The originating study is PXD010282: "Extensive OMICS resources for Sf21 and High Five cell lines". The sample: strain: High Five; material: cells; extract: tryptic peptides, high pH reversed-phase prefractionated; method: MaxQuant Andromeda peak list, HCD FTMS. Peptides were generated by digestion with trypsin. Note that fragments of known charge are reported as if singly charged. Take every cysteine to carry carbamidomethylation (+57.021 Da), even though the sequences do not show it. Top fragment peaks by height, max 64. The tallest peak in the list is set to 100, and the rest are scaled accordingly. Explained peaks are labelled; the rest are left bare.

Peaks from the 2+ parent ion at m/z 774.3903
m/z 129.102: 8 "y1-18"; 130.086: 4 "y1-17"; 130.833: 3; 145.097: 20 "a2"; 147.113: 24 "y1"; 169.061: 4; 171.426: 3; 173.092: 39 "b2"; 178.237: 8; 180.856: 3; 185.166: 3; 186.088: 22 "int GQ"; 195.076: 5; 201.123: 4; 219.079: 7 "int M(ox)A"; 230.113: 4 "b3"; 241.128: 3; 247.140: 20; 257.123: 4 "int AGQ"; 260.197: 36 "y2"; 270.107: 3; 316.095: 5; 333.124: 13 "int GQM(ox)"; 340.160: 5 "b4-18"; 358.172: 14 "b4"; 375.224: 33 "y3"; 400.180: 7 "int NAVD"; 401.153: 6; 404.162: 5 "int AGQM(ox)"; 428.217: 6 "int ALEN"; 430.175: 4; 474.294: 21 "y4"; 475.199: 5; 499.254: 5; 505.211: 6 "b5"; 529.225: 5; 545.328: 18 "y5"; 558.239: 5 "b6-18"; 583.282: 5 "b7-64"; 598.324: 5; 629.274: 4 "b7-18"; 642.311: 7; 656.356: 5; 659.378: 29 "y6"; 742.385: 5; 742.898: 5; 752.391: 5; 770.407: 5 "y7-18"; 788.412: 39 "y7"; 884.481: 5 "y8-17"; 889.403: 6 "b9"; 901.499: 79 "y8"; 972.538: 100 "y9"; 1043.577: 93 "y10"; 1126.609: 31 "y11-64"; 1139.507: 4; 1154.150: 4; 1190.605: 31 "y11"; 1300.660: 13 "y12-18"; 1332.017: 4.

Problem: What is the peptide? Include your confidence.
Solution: TAGQM(ox)AALENAVDIK (prob. 99%)

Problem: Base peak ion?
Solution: The annotation at m/z 972.538 is y9, which stands for the last 9 residues (ALENAVDIK), charge 1+.

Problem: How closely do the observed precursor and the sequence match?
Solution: The deviation from the calculated m/z of 774.3903 is 0.0 ppm.

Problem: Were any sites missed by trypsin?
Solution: None.